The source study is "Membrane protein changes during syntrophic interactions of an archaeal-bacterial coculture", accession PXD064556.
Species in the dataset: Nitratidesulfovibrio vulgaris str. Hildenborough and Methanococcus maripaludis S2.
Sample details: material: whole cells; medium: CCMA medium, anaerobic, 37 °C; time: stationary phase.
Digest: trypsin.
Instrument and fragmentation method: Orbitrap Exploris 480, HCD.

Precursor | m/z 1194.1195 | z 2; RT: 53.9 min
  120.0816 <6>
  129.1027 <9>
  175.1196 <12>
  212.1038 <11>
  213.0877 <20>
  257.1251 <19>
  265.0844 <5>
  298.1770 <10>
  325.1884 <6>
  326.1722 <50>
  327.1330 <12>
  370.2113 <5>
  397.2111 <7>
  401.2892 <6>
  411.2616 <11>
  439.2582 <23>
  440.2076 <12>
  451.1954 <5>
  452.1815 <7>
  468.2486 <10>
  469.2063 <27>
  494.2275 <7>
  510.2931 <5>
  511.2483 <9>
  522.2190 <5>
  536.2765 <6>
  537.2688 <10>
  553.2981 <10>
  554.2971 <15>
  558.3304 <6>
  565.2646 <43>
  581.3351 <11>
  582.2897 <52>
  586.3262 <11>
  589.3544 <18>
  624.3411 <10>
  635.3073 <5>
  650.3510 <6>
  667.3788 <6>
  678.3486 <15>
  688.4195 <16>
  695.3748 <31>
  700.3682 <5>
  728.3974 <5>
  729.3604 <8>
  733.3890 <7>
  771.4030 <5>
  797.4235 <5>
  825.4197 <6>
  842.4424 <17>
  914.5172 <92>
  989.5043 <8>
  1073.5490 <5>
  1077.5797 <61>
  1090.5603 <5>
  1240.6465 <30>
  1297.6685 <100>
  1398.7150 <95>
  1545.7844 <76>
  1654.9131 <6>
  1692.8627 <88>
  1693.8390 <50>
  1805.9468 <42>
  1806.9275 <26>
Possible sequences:
#1 AANPDIIFFTGYYPEVGMLLR | 99%
Chemical formula: C113H167N25O30S; Monoisotopic mass: 2386.2031 Da; Matched intensity: 78%; Measured neutral mass: 2386.224 Da
Fragment ions: y1 175.1196, y3 401.2892, y5 589.3544, y6 688.4195, y8 914.5172, y9 1077.5797, y10 1240.6465, y11 1297.6685, y12 1398.7150, y13 1545.7844, y14 1692.8627, y15 1805.9468, b3 257.1251, b5 469.2063, b6 582.2897, b7 695.3748, b8 842.4424, b9 989.5043, b10 1090.5603, b5-H2O 451.1954, b5-NH3 452.1815, b6-NH3 565.2646, b7-NH3 678.3486, b8-NH3 825.4197, a6 554.2971, a7 667.3788, NP internal 212.1038, PD internal 213.0877, PDI internal 326.1722, YY internal 327.1330, PDII internal 439.2582, PDIIF internal 586.3262, imm(F) 120.0816